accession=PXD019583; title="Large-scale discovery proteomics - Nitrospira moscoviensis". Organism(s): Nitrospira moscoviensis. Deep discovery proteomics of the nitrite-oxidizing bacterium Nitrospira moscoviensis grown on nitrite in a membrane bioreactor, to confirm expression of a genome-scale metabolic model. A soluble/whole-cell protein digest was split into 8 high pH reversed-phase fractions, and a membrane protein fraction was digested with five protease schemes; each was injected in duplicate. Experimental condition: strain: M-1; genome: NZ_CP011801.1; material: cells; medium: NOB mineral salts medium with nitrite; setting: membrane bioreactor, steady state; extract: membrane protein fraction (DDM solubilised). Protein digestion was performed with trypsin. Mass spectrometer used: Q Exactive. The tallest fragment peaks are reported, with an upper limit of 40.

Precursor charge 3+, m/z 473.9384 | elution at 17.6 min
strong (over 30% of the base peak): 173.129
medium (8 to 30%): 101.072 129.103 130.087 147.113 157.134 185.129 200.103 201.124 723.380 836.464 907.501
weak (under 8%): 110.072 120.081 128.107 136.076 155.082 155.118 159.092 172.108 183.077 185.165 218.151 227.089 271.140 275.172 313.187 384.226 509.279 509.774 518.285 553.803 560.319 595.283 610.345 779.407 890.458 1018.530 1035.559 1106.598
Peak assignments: 147.113 y1 +K | 218.151 y2 +A | 275.172 y3 +G | 560.319 y5 +RE | 723.380 y6 +Y | 836.464 y7 +I | 907.501 y8 +A | 1035.559 y9 +Q | 518.285 y9++ | 1106.598 y10 +A | 553.803 y10++ | 610.345 y11++ +L | 201.124 b2 +TV | 129.103 y1-H2O | 130.087 y1-NH3 | 1018.530 y9-NH3 | 509.279 y9-H2O++ | 509.774 y9-NH3++ | 173.129 a2 | 157.134 internal-LA-CO | 172.108 internal-AQ-CO | 185.129 internal-LA | 200.103 internal-AQ | 271.140 internal-AQA | 313.187 internal-LAQ | 384.226 internal-LAQA | 101.072 Imm-Q | 136.076 Imm-Y
Ranked matches:
1. TVLAQAIYREGAK (99%)
Calculated monoisotopic mass: 1418.7882 Da | Precursor mass error: +3.7 ppm | Intensity explained: 89% | Cleavages seen: 10 of 12 | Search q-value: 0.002 | Protein: Chaperonin GroEL (groEL, A0A0K2G9S5) | Specificity: one end was not made by the enzyme | Order taken from the database: T1-V2, R9-E10